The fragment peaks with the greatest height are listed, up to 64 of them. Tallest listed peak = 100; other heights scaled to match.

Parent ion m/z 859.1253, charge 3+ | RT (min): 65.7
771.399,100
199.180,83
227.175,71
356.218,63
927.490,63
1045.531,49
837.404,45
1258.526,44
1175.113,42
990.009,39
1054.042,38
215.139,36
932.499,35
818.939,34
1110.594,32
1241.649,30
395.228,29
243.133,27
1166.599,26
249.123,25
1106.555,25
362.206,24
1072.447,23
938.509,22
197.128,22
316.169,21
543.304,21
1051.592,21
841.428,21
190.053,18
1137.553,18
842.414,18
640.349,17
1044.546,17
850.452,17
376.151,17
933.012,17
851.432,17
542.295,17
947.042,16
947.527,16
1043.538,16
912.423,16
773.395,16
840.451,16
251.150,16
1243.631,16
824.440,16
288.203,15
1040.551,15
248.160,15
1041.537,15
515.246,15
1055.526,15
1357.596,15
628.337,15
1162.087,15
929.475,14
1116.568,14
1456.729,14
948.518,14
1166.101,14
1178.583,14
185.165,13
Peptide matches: {"ILEIQDNLGEGDVKLNALGEHVAK": 0.90}
Formula: C112H187N31O38; Calculated monoisotopic mass: 2574.3653 Da; Backbone bonds with an ion: 9 of 23; Measured neutral mass: 2574.354 Da
Peak identities:
m/z 640.35: y6
m/z 938.51: y9
m/z 1051.59: y10
m/z 818.94: y16^2
m/z 932.50: y18^2
m/z 990.01: y19^2
m/z 1054.04: y20^2
m/z 1110.59: y21^2
m/z 1175.11: y22^2
m/z 227.18: b2
m/z 356.22: b3
m/z 1045.53: y20-NH3^2
m/z 1166.10: y22-H2O^2
m/z 1166.60: y22-NH3^2
m/z 199.18: a2

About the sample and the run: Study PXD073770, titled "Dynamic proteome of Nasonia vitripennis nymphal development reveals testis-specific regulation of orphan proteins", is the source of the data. The biological material was derived from Nasonia vitripennis. The peptides come from proteins digested with trypsin. MS instrument: Q Exactive HF.